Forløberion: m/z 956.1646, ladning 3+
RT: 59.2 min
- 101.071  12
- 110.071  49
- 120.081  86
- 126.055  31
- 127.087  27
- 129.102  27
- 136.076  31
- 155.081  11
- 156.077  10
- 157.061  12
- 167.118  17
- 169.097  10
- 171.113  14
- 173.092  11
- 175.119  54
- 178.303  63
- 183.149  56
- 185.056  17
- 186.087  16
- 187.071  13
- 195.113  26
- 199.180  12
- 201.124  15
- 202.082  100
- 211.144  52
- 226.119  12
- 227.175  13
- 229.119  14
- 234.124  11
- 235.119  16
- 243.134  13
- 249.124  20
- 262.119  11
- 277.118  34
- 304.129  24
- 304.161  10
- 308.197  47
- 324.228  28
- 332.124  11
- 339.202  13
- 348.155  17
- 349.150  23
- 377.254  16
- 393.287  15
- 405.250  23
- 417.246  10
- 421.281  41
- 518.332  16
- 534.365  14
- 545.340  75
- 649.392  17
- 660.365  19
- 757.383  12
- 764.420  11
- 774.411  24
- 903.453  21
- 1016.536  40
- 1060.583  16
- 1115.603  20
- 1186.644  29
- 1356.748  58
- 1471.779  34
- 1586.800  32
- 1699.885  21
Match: SNFEATPPPILIDN[Deamidated]GLAVLENDKIER
Confidence: 99%
Also possible: none found
PTMs: deamidation on N14
Monoisotopic mass: 2865.4760 Da
Error: -1.4 ppm
Share of listed intensity explained: 75%
Backbone bonds with an ion: 17 of 25
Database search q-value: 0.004
Measured neutral mass: 2865.472 Da
Order not fixed by the main ion series: S1-N2, E4-P7, P8-L11, G15-L16
Fragment ions:
202.082  b2
120.081  immonium F
545.340  y4
1356.748  y12
183.149  int. PI-CO
175.119  y1
211.144  int. PI
308.197  int. PPI
421.281  int. PPIL
1016.536  y8
277.118  int. FE
1471.779  y13
1586.800  y14
1186.644  y10
324.228  int. PIL
195.113  int. PP
774.411  y6
405.250  int. PPPI
349.150  b3
1699.885  y15
903.453  y7
1115.603  y9
249.124  int. FE-CO
660.365  y5
167.118  int. PP-CO
348.155  int. FEA
185.056  b2-NH3
649.392  int. PPILID
518.332  int. PPPIL
1060.583  y19 2+
201.124  int. ID-CO
171.113  int. GL
229.119  int. ID
534.365  int. PPILI
227.175  int. IL
243.134  int. LE
199.180  int. IL-CO
757.383  y6-NH3
234.124  int. NF-CO
173.092  int. AT
262.119  int. NF
155.081  int. AT-H2O
332.124  b3-NH3
304.161  y2
417.246  y3

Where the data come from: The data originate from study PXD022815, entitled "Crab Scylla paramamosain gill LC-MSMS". Biological source: Scylla paramamosain. Proteolysis was carried out with trypsin. MS instrument: Orbitrap Fusion Lumos | fragmentation: HCD.